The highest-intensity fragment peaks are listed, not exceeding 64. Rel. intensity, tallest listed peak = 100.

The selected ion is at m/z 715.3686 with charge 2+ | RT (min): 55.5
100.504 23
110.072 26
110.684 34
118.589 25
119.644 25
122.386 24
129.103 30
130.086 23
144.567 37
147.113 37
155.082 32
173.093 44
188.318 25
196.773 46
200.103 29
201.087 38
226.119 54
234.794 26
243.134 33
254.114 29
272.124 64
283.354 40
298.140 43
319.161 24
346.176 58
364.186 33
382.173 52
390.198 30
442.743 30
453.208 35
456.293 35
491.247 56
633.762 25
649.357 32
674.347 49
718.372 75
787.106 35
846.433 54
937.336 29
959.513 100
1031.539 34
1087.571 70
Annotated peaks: 147.113 y1 +K | 319.161 y3 +GD | 390.198 y4 +A | 491.247 y5 +T | 718.372 y7 +NI | 846.433 y8 +Q | 959.513 y9 +L | 1087.571 y11 +GA | 201.087 b2 +EA | 272.124 b3 +A | 129.103 y1-18 | 130.086 y1-17 | 254.114 b3-18 | 382.173 b5-18 | 453.208 b6-18 | 173.093 a2 | 200.103 internal AAG
Likeliest peptide: EAAAGALQNITAGDK (99%)
Formula: C59H100N18O23; Calculated mass: 1428.7209 Da; Precursor error: +1.2 ppm; Bond coverage: 10 of 14; Measured neutral mass: 1428.723 Da; Residues whose order the peaks leave open: E1-A2, G5-A6, N9-I10, G13-D14

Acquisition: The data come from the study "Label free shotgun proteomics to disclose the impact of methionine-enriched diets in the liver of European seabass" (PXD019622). Taxonomy: Dicentrarchus labrax. Recorded for this sample: material: liver; time: 85 days of feeding. Protease: trypsin. The experiment used Q Exactive as its mass spectrometer.